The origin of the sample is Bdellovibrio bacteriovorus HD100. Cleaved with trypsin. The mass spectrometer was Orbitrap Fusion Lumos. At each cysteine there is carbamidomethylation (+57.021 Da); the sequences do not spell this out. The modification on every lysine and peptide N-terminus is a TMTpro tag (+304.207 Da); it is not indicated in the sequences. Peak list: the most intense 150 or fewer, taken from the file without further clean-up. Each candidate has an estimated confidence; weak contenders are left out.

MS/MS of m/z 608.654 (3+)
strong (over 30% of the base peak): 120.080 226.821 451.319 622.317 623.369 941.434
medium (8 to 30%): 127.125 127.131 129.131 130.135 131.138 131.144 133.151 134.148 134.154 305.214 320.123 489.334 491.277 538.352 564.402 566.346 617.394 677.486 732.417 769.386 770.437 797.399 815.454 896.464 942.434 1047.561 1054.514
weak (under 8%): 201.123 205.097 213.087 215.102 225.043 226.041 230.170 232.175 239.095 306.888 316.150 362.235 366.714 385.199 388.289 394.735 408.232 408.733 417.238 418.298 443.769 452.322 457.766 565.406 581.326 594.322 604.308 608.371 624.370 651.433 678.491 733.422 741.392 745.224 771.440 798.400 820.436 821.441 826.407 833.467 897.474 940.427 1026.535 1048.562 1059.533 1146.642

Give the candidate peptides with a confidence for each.
GEMFGDLFGDK
Reliability: 99%

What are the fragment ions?
120.080 [immonium F], 127.125 [reporter ion], 127.131 [reporter ion], 129.131 [reporter ion], 130.135 [reporter ion], 131.138 [reporter ion], 131.144 [reporter ion], 133.151 [reporter ion], 134.148 [reporter ion], 134.154 [reporter ion], 205.097 [int(FG)], 305.214 [intact tag], 320.123 [int(FGD)], 362.235 [b1], 451.319 [y1], 452.322 [y1+i], 491.277 [b2], 566.346 [y2], 594.322 [a3], 604.308 [b3-18], 622.317 [b3], 623.369 [y3], 624.370 [y3+i], 741.392 [a4], 769.386 [b4], 770.437 [y4], 771.440 [y4+i], 826.407 [b5], 941.434 [b6], 942.434 [b6+i], 1054.514 [b7]

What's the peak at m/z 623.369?
m/z: 623.369 | Ion: y3 | Description: the last 3 residues (GDK), charge 1+

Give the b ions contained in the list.
b1, b2, b3, b4, b5, b6 and b7.